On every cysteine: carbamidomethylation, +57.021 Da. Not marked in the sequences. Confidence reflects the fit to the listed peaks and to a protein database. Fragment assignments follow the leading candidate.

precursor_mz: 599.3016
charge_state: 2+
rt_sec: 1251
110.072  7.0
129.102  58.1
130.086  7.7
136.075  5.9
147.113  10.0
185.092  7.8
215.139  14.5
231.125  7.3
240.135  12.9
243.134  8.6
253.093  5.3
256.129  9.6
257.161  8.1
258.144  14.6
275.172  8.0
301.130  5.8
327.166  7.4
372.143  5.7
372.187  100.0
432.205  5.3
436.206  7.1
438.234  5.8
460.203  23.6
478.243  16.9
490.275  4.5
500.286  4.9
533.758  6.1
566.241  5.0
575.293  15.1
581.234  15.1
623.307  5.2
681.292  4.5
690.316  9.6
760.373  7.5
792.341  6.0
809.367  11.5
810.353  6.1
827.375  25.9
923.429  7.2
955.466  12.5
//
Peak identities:
110.072 imm. H
129.102 y1-H2O
130.086 y1-NH3
136.075 imm. Y
147.113 y1
215.139 a2
243.134 b2
257.161 y2-H2O
258.144 y2-NH3
275.172 y2
438.234 y3
478.243 y7²⁺
490.275 b4-H2O
533.758 y8-H2O²⁺
575.293 y4
623.307 b5
690.316 y5
760.373 b6
810.353 y6-NH3
827.375 y6
923.429 b7
955.466 y7
Peptide matches: {"IEKHN(deam)HYQK": "99%"}
Elemental formula: C53H80N16O16
Share of listed intensity explained: 52%
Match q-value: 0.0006
Measured neutral mass: 1196.589 Da

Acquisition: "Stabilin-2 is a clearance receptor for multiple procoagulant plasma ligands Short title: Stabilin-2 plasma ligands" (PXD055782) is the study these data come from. The material is from Homo sapiens. Conditions of this sample: material: cultured cells incubated with human plasma; treatment: human plasma and biotin (TurboID proximity labeling); extract: streptavidin pull-down of biotinylated proteins. Digestion protease: trypsin. How were the spectra acquired? On Q Exactive, using HCD.